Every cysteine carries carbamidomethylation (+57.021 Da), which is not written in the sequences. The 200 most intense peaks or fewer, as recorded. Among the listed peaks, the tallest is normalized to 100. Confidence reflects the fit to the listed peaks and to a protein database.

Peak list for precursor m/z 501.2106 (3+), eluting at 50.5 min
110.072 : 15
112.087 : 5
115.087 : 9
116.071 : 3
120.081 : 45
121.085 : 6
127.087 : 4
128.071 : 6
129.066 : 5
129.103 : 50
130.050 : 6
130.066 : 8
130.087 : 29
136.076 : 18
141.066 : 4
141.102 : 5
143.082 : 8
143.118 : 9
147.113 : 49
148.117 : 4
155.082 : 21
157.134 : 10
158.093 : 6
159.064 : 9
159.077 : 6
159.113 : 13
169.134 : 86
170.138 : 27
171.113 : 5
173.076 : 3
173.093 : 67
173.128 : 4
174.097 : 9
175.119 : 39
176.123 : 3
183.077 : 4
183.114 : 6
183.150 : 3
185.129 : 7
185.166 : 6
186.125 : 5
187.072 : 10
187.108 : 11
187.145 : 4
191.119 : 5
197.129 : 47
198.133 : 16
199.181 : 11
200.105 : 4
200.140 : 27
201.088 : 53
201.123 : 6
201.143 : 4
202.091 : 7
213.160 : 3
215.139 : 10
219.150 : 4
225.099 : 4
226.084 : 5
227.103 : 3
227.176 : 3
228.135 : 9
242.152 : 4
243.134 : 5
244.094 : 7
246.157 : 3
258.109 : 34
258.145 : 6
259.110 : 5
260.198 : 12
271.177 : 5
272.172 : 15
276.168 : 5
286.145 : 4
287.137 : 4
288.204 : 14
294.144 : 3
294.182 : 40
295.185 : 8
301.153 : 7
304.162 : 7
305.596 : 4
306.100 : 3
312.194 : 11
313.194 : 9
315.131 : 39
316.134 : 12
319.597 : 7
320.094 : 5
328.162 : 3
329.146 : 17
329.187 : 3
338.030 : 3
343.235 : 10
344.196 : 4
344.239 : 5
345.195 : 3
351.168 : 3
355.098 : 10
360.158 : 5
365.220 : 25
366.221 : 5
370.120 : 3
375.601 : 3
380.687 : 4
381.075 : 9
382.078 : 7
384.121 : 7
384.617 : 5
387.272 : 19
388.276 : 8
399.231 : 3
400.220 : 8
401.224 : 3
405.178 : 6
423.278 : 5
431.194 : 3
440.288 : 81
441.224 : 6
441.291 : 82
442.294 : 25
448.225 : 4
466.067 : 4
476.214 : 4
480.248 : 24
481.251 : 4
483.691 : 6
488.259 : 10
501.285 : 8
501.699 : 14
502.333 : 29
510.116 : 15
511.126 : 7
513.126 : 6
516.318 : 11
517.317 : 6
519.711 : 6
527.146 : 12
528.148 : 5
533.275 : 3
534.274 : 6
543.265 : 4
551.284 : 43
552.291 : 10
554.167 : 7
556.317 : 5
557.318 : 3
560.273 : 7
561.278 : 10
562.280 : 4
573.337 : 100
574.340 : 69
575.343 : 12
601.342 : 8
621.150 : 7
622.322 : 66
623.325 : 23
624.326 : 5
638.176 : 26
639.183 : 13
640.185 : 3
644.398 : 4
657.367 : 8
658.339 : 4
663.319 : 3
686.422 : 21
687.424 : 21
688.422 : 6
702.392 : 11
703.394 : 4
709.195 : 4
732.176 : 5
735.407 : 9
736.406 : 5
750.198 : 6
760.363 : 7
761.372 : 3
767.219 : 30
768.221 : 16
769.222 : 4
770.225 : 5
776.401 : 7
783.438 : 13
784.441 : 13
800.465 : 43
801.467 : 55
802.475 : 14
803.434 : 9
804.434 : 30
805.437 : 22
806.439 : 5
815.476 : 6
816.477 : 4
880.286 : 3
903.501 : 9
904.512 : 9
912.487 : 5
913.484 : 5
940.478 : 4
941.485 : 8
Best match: unknown
Measured neutral mass: 1500.610 Da

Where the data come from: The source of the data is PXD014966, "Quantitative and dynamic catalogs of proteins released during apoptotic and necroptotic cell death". The material is from Homo sapiens. Sample details: time: 7 h; method: label-free. The enzyme used for digestion was trypsin. The data were collected using HCD fragmentation.